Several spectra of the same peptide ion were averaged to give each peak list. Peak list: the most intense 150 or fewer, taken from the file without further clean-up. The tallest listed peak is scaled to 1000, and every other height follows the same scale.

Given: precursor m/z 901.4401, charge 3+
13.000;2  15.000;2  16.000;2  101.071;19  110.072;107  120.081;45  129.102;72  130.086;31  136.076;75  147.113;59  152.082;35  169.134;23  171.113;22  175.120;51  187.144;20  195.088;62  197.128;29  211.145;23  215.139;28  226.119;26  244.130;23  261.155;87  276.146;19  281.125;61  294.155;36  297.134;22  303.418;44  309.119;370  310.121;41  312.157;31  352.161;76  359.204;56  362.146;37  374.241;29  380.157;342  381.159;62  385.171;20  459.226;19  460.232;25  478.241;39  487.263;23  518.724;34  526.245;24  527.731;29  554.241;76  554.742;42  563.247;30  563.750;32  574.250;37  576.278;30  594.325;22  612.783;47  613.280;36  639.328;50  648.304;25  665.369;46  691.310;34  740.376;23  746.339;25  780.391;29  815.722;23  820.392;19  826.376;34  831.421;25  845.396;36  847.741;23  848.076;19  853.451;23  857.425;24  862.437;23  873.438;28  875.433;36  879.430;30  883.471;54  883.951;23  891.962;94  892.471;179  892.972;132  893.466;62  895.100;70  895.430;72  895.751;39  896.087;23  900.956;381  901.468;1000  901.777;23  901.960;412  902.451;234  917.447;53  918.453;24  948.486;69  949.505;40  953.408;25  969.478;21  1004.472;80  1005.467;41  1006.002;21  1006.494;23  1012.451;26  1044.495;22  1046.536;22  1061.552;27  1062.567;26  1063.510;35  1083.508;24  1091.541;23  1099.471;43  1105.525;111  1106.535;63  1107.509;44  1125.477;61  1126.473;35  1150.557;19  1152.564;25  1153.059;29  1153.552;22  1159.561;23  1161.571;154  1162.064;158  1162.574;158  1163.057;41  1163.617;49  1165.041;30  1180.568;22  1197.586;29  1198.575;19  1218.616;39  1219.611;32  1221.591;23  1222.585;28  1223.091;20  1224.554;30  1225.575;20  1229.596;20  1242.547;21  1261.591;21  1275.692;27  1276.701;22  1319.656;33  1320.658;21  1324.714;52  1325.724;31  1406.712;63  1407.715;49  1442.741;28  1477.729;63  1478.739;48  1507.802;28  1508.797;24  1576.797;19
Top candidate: [Propionamide]-THAPVDFDTAVASTITSHDAGYINK (prob. 0.99)
Mods: propionamide on the N-terminus
Matched intensity: 28%
Bonds covered: 19 of 24
Species: Escherichia coli
What each peak is: [(110.072, "imm H"), (120.081, "imm F"), (129.102, "y1-H2O"), (130.086, "y1-NH3"), (136.076, "imm Y"), (147.113, "y1"), (244.130, "y2-NH3"), (261.155, "y2"), (312.157, "int(PVD)"), (374.241, "y3"), (459.226, "y8++"), (460.232, "b4-H2O"), (478.241, "b4"), (574.250, "int(PVDFD)"), (594.325, "y5"), (665.369, "y6"), (780.391, "y7"), (895.751, "parent-NH3+++"), (896.087, "parent-NH3+++ M+1"), (917.447, "y8"), (918.453, "y8 M+1"), (1004.472, "y9"), (1005.467, "y9 M+1"), (1006.002, "y19++"), (1006.494, "y19++ M+1"), (1063.510, "y20++"), (1083.508, "b21++"), (1105.525, "y10"), (1106.535, "y10 M+1"), (1152.564, "y22-H2O++"), (1153.059, "y22-H2O++ M+1"), (1153.552, "y22-H2O++ M+2"), (1161.571, "y22++"), (1162.064, "y22++ M+1"), (1162.574, "y22++ M+2"), (1163.057, "y22++ M+3"), (1165.041, "b22++"), (1197.586, "a11"), (1198.575, "a11 M+1"), (1218.616, "y11"), (1219.611, "y11 M+1"), (1221.591, "b23++"), (1225.575, "b11"), (1319.656, "y12"), (1320.658, "y12 M+1"), (1406.712, "y13"), (1407.715, "y13 M+1"), (1477.729, "y14"), (1478.739, "y14 M+1"), (1576.797, "y15")]

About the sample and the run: Biological source: Escherichia coli. Fragmentation technique: HCD.